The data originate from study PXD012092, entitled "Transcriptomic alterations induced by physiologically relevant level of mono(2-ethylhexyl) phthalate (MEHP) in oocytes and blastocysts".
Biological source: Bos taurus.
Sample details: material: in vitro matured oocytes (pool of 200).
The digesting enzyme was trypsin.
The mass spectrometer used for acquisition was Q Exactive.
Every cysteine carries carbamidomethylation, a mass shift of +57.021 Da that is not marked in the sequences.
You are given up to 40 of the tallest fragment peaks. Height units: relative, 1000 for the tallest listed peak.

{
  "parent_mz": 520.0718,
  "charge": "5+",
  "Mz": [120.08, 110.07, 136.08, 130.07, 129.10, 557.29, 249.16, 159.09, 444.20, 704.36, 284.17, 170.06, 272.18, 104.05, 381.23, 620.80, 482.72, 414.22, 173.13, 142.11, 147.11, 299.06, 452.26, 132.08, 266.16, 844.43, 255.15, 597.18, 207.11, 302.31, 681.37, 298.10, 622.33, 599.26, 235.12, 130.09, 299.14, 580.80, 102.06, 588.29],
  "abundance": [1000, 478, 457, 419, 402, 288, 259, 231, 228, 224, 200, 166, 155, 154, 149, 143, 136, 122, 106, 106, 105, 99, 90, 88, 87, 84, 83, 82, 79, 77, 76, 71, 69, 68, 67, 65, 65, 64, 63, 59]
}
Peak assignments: {"y1 +K": 147.11, "y2 +H": 284.17, "y3 +C": 444.20, "y4 +I": 557.29, "y5 +F": 704.36, "y10^2": 622.33, "b3 +YIH": 414.22, "b11^2": 620.80, "y1-18": 129.10, "y1-17": 130.09, "y2-18": 266.16, "a2": 249.16, "int(CH)": 298.10, "int(PSN)": 299.14, "Imm-M": 104.05, "Imm-H": 110.07, "Imm-F": 120.08, "Imm-Y": 136.08}
Likeliest peptide: YIHSSGMVHLDIKPSNIFICHK (0.90)
Elemental formula: C117H182N32O31S2; Precursor error: +5.2 ppm; Share of listed intensity explained: 63%; Cleavages seen: 8 of 21; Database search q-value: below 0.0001; Protein's organism: Bos taurus